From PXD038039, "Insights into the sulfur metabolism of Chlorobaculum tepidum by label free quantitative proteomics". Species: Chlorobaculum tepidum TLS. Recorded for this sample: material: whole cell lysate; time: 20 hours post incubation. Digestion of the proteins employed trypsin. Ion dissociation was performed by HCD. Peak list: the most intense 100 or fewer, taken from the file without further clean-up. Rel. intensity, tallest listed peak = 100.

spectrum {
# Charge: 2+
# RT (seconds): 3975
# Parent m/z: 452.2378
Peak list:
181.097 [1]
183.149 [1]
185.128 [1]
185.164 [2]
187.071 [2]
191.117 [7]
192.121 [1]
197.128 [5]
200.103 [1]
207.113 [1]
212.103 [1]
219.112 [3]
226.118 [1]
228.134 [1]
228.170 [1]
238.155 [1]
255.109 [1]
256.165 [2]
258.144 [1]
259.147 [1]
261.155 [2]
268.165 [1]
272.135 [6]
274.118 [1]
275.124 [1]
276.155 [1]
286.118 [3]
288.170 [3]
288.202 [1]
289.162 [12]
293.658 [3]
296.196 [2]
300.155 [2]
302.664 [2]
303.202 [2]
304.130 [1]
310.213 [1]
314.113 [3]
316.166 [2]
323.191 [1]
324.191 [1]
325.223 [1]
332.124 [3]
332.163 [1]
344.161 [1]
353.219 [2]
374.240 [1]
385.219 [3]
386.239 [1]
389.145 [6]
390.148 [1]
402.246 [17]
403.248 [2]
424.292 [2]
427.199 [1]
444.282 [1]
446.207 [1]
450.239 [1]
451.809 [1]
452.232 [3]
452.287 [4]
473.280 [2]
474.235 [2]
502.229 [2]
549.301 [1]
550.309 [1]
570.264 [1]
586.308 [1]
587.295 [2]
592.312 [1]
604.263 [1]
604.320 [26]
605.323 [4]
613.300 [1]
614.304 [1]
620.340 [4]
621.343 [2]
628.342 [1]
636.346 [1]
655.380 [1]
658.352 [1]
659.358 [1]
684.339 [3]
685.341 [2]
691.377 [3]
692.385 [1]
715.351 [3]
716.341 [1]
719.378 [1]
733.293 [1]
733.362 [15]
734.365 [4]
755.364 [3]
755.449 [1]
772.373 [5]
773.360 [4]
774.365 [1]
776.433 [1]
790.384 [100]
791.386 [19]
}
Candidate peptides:
  IGEW(ox)INR - very likely
Mods: oxidation on W4
Chemical formula: C40H62N12O12
Precursor error: +0.0 ppm
Matched intensity: 71%
Protein's organism: Chlorobaculum tepidum
Precursor neutral mass: 902.461 Da
Annotation: 289.162 is y(2), 402.246 is y(3), 604.320 is y(4), 302.664 is y(4)^2, 733.362 is y(5), 790.384 is y(6), 300.155 is b(3), 502.229 is b(4), 272.135 is y(2)-17, 385.219 is y(3)-17, 586.308 is y(4)-18, 587.295 is y(4)-17, 715.351 is y(5)-18, 716.341 is y(5)-17, 772.373 is y(6)-18, 773.360 is y(6)-17, 474.235 is a(4), 187.071 is int(GE), 228.134 is int(IN), 288.170 is int(W(ox)I-28), 304.130 is int(EW(ox)-28), 314.113 is int(EW(ox)-18), 316.166 is int(W(ox)I), 332.124 is int(EW(ox)), 389.145 is int(GEW(ox)), 390.148 is int(GEW(ox)) isotope, 403.248 is y(3) isotope, 605.323 is y(4) isotope, 734.365 is y(5) isotope, 774.365 is y(6)-17 isotope, 791.386 is y(6) isotope